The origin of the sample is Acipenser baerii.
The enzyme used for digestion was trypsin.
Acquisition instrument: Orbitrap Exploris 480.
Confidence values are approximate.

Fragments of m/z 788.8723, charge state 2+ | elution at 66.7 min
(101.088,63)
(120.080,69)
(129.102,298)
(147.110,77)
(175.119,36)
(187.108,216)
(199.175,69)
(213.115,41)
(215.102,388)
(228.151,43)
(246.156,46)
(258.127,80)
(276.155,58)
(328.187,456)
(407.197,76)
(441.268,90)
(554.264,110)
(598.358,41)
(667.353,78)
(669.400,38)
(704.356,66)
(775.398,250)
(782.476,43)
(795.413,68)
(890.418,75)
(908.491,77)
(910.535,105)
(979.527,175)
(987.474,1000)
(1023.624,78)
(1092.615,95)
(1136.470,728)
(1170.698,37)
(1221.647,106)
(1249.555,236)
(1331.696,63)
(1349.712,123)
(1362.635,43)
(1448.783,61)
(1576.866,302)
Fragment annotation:
| m/z | ion |
|---|---|
| 175.119 | y1 |
| 187.108 | a2 |
| 215.102 | b2 |
| 246.156 | y2 |
| 328.187 | b3 |
| 441.268 | b4 |
| 704.356 | y6 |
| 775.398 | y7 |
| 890.418 | y8 |
| 987.474 | y9 |
| 1136.470 | y10 |
| 1249.555 | y11 |
| 1362.635 | y12 |
Proposed peptide: DVLLC[Methylthio]PDASLEEAR
Certainty: 0.99
Modifications: methylthio (MMTS) blocking on C5
Formula: C65H109N17O24S2
Calculated monoisotopic mass: 1575.7273 Da
Share of listed intensity explained: 59%
Bonds covered: 9 of 13
Measured neutral mass: 1575.730 Da
Further peaks fit a co-eluting peptide: KVQEIALQIFMEK, charge 2, m/z 788.94; its peaks: y2 276.155, y3 407.197, y4 554.264, b5 598.358, y5 667.353, b7 782.476, y7 908.491, b8 910.535, y8 979.527, b9 1023.624, y9 1092.615, y10 1221.647, y11 1349.712, y12 1448.783